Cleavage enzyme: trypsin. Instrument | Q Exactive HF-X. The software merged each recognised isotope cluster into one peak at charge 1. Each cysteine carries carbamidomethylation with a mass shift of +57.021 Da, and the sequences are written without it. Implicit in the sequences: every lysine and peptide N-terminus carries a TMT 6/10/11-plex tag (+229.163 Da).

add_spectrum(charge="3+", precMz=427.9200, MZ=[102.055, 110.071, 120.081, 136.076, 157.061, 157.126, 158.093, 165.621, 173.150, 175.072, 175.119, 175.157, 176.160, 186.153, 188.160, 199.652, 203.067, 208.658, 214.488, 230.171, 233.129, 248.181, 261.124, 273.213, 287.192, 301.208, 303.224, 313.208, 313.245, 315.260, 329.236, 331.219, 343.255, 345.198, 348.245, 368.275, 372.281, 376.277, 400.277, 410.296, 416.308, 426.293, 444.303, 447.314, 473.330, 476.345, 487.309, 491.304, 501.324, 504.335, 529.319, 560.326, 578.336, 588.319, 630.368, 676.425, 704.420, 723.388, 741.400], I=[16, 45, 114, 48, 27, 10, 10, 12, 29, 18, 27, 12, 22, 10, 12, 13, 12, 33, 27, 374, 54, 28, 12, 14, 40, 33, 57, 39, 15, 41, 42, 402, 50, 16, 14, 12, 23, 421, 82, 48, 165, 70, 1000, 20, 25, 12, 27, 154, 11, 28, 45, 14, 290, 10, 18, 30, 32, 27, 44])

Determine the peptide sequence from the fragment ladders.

From precursor m/z 427.9200 and charge 3+, the neutral mass comes to 1280.738 Da.

y ions read from the C-terminal end; the starting point is water plus a proton (19.018):
y1 376.277: +357.259 = K(+229.16)
y2 491.304: +115.027 = D
y3 578.336: +87.032 = S
y4 741.400: +163.064 = Y
Last y ion to whole peptide (MH+): 540.35 = an unresolved gap

We read the b series from the N-terminus, starting from a proton (1.007):
b1 331.219: +330.212 = T with the terminal +229.16
b2 444.303: +113.084 = L/I
b4 704.420: +260.117 = a gap (could be L/I + M(+15.99), or P + Y, in either order)
Subtract the last b ion from the whole peptide (MH+, less water): 559.31 = an unresolved gap

From b 444.303, y 741.400 and the neutral mass: 97.05 = P

It matches TIPYSDK, which is 1280.738 Da by calculation. These steps cannot tell L from I.

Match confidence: very strong, 99%
Fragment ions: b2 (444.303) | y1 (376.277) | b1 (331.219) | cleaved tag (230.171) | y3 (578.336) | a2 (416.308) | y2 (491.304) | b2-H2O (426.293) | a1 (303.224) | int(PY-CO) (233.129) | immonium Y (136.076) | y4 (741.400) | b4 (704.420) | a4 (676.425) | y4-H2O (723.388) | int(SD-CO) (175.072) | y3-H2O (560.326) | int(SD) (203.067) | int(PY) (261.124)